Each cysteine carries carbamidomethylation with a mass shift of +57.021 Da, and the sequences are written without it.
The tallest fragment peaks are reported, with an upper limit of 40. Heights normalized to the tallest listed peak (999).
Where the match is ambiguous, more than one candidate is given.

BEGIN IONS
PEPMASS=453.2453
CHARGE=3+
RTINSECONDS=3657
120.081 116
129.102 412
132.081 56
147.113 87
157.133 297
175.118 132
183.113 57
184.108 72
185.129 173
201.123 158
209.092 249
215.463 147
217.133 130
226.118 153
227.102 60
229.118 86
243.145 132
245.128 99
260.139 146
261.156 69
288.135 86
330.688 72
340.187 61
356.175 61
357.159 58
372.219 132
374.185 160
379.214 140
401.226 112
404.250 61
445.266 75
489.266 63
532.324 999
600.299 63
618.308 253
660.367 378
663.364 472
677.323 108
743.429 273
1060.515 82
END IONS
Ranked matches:
#1 LALDSDPELKEK: 90%
Protein match: CoB--CoM heterodisulfide reductase subunit B (NAMH_1123, B9LA62); Location: 90-101; Precursor neutral mass: 1356.714 Da; Residues whose order the peaks leave open: L1-A2, D4-D6, P7-L9, K10-E11
Labelled peaks: y1-H2O 129.10, y1 147.11, a2 157.13, b2 185.13, y6++ 372.22, y3 404.25, y6 743.43, y9 1060.52

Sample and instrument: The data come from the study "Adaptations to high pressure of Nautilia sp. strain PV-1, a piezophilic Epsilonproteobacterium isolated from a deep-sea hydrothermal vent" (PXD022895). This one is from Nautilia sp. PV-1. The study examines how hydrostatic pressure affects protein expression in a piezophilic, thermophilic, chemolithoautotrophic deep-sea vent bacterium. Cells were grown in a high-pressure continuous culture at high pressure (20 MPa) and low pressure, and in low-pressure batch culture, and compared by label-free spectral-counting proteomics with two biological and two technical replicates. Sample details: strain: PV-1; material: cells; genome: NZ_CP026530. For digestion, trypsin was used. The instrument used was Q Exactive HF.